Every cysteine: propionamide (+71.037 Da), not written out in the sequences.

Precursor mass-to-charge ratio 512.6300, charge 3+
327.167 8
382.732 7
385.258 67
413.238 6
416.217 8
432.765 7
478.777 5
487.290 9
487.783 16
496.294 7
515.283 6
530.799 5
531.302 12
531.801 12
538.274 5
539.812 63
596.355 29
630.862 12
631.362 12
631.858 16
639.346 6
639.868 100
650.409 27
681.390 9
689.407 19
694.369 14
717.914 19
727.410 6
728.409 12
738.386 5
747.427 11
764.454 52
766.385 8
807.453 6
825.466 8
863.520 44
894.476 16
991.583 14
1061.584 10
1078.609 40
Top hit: TGVSISQVNHKPLR
P(correct): 0.99
Other candidates: n/a
Mods: none
Chemical formula: C66H114N22O20
Monoisotopic mass: 1534.8580 Da
Precursor error: +6.6 ppm
Intensity explained: 84%
Bonds covered: 11 of 13
Species: Homo sapiens
Neutral mass: 1534.868 Da
Termini: one end was not made by the enzyme
Assignments:
327.167 8 b4-H2O+
382.732 7 y6++
385.258 67 y3+
413.238 6 unknown
416.217 8 int SISQ
432.765 7 unknown
478.777 5 unknown
487.290 9 unknown
487.783 16 y8-NH3++
496.294 7 y8++
515.283 6 unknown
530.799 5 y9-H2O++
531.302 12 y9-NH3++
531.801 12 y9-NH3++ M+1
538.274 5 unknown
539.812 63 y9++
596.355 29 y10++
630.862 12 y11-H2O++
631.362 12 y11-NH3++
631.858 16 y11-NH3++ M+1
639.346 6 unknown
639.868 100 y11++
650.409 27 y5+
681.390 9 b13++
689.407 19 y12++
694.369 14 unknown
717.914 19 y13++
727.410 6 unknown
728.409 12 unknown
738.386 5 unknown
747.427 11 y6-NH3+
764.454 52 y6+
766.385 8 unknown
807.453 6 unknown
825.466 8 unknown
863.520 44 y7+
894.476 16 unknown
991.583 14 y8+
1061.584 10 y9-NH3+
1078.609 40 y9+

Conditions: Source species: Homo sapiens. Recorded for this sample: material: cerebral cortex; clinical group: Alzheimer disease; extract: sarkosyl-insoluble fraction. Digest: trypsin. For these measurements the instrument was timsTOF Pro.